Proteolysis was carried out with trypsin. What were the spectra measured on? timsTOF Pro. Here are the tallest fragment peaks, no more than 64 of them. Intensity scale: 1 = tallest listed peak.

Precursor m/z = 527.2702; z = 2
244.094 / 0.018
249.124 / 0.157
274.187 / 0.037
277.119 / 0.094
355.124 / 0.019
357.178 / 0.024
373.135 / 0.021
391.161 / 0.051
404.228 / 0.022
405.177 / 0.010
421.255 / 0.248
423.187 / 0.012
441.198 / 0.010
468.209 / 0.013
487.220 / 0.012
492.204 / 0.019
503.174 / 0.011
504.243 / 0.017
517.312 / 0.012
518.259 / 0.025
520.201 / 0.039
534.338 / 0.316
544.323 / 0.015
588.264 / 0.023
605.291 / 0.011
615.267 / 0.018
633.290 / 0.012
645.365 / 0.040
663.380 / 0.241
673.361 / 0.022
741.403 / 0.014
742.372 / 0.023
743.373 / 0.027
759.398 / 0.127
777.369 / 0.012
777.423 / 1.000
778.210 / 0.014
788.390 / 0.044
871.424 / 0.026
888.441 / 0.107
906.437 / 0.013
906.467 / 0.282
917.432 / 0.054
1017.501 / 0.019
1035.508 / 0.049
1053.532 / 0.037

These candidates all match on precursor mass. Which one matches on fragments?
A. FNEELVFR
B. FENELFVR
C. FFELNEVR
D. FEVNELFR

Answer B: FENELFVR. b and y ions matched: 7 for A, 10 for B, 3 for C and 3 for D.

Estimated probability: 99%
Matched peaks:
m/z 244.094: EN internal
m/z 249.124: a2
m/z 274.187: y2
m/z 277.119: b2
m/z 355.124: ENE-H2O internal
m/z 357.178: NEL internal
m/z 373.135: ENE internal
m/z 391.161: b3
m/z 404.228: y3-NH3
m/z 421.255: y3
m/z 492.204: a4
m/z 503.174: b4-NH3
m/z 504.243: NELF internal
m/z 517.312: y4-NH3
m/z 518.259: precursor-H2O^2
m/z 520.201: b4
m/z 534.338: y4
m/z 605.291: a5
m/z 615.267: b5-H2O
m/z 633.290: b5
m/z 645.365: y5-H2O
m/z 663.380: y5
m/z 777.423: y6
m/z 906.467: y7
m/z 1053.532: precursor